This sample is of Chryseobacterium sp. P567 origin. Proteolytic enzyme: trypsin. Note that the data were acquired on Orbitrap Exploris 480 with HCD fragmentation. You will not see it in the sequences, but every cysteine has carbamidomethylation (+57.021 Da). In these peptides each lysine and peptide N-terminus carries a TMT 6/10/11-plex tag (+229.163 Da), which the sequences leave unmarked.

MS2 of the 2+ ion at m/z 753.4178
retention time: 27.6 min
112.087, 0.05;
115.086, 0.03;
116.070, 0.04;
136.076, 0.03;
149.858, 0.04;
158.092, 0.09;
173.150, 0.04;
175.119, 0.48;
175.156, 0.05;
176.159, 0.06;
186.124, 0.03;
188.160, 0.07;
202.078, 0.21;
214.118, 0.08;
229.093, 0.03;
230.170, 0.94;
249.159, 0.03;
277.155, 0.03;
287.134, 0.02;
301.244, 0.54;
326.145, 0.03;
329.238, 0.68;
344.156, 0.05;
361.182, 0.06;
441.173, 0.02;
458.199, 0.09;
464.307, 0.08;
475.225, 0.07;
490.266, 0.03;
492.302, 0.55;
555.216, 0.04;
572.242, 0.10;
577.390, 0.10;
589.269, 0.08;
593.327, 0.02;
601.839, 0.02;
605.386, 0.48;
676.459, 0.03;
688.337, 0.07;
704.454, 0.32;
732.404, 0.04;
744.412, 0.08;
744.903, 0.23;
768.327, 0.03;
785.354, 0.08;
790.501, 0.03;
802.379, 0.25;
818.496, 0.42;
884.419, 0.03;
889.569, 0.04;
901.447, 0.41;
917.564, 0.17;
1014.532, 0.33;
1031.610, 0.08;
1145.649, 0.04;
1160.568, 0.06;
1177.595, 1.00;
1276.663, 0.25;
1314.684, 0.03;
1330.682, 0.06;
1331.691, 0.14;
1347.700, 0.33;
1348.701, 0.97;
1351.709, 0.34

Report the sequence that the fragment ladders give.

Neutral mass 1504.821 Da (precursor m/z 753.4178, 2+).

The y ladder begins at 19.018 (water plus a proton) and is read from the C-terminus:
y1 175.119: +156.101 = R
y 361.182: +186.063 = tentatively W, or A + D, or E + G, order unknown
y 475.225: +114.043 = N
y 589.269: +114.044 = N
y 688.337: +99.068 = V
y 802.379: +114.042 = N
y 901.447: +99.068 = V
y 1014.532: +113.085 = L/I
y 1177.595: +163.063 = Y
Mass difference, last y ion to MH+: 328.23 = V with the terminal +229.16

Reading from the N-terminal end, the b series starts at a proton (1.007):
b1 329.238: +328.231 = V with the terminal +229.16
b2 492.302: +163.064 = Y
b3 605.386: +113.084 = L/I
b4 704.454: +99.068 = V
b5 818.496: +114.042 = N
b6 917.564: +99.068 = V
b7 1031.610: +114.046 = N
b8 1145.649: +114.039 = N
Difference between MH+ less water and the last b ion: 342.17 = tentatively R + W, order unknown

From these steps alone: VYLVNVNN[186.063]R. L = Leu or Ile.

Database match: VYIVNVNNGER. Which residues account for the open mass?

- GE: calculated 186.064, observed 186.063
Peptide mass: 1504.820 Da (calculated).

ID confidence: 99%
Fragment annotation:
| m/z | ion |
|---|---|
| 112.087 | imm R-NH3 |
| 136.076 | imm Y |
| 158.092 | y1-NH3 |
| 175.119 | y1 |
| 186.124 | int. VN-CO |
| 214.118 | int. VN |
| 229.093 | int. NN |
| 230.170 | cleaved tag |
| 249.159 | int. YI-CO |
| 277.155 | int. YI |
| 287.134 | y2-NH3 |
| 301.244 | a1 |
| 329.238 | b1 |
| 344.156 | y3-NH3 |
| 361.182 | y3 |
| 458.199 | y4-NH3 |
| 464.307 | a2 |
| 475.225 | y4 |
| 490.266 | int. YIVN |
| 492.302 | b2 |
| 572.242 | y5-NH3 |
| 577.390 | a3 |
| 589.269 | y5 |
| 605.386 | b3 |
| 676.459 | a4 |
| 688.337 | y6 |
| 704.454 | b4 |
| 744.412 | prec-H2O^2+ |
| 744.903 | prec-NH3^2+ |
| 785.354 | y7-NH3 |
| 790.501 | a5 |
| 802.379 | y7 |
| 818.496 | b5 |
| 884.419 | y8-NH3 |
| 889.569 | a6 |
| 901.447 | y8 |
| 917.564 | b6 |
| 1014.532 | y9 |
| 1031.610 | b7 |
| 1145.649 | b8 |
| 1160.568 | y10-NH3 |
| 1177.595 | y10 |
| 1314.684 | b10-NH3 |